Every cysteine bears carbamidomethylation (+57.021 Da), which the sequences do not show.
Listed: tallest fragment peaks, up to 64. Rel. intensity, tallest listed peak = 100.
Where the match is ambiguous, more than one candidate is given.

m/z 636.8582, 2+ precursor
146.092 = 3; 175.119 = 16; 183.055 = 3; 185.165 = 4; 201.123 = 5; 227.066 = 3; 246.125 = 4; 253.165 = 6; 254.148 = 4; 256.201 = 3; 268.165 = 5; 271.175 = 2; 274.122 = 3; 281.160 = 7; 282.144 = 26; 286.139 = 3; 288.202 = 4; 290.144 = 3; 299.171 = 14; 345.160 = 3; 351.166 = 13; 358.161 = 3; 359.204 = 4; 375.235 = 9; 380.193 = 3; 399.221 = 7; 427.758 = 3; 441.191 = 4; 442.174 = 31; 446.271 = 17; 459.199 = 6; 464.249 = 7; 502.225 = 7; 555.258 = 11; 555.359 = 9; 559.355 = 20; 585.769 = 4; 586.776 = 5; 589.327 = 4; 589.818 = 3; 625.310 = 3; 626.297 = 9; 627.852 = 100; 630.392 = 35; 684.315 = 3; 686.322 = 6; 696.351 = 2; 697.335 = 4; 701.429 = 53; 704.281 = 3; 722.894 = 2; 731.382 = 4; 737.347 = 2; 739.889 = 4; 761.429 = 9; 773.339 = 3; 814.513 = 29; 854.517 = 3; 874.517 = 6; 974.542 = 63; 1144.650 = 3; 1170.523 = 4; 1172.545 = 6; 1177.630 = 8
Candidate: (+42.01)-QKCLAALASLR (60%); else QK(+42.01)CLAALASLR (40%)
The doubt is over which residue is modified.
Protein match: Interleukin enhancer-binding factor 3 (ILF3, Q12906)
Protein's organism: Homo sapiens
Neutral mass: 1271.702 Da
Matched peaks, taking the likeliest candidate: prec-H2O++ = 627.85, y9+ = 974.54, y7+ = 701.43, y6+ = 630.39, b3-NH3+ = 442.17, y8+ = 814.51, b2-NH3+ = 282.14, y5+ = 559.36, y4+ = 446.27, y1+ = 175.12, b2+ = 299.17, b4-NH3+ = 555.26, b5-NH3+ = 626.30, y3+ = 375.24, b2-H2O+ = 281.16, b3+ = 459.20, internal-SL = 201.12, b6-NH3+ = 697.34, internal-CL-CO = 246.13, y2+ = 288.20, b3-H2O+ = 441.19, internal-CLA = 345.16, internal-CL = 274.12, b5-H2O+ = 625.31, b6-H2O+ = 696.35, a2+ = 271.18

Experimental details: Species sampled: Homo sapiens. Sample conditions: run type: fraction series; strain: Jurkat; material: cell lysate; extract: ubiquitinated peptides (COFRADIC enrichment); method: Q Exactive. Peptides were generated by digestion with trypsin. MS2 fragmentation method: HCD.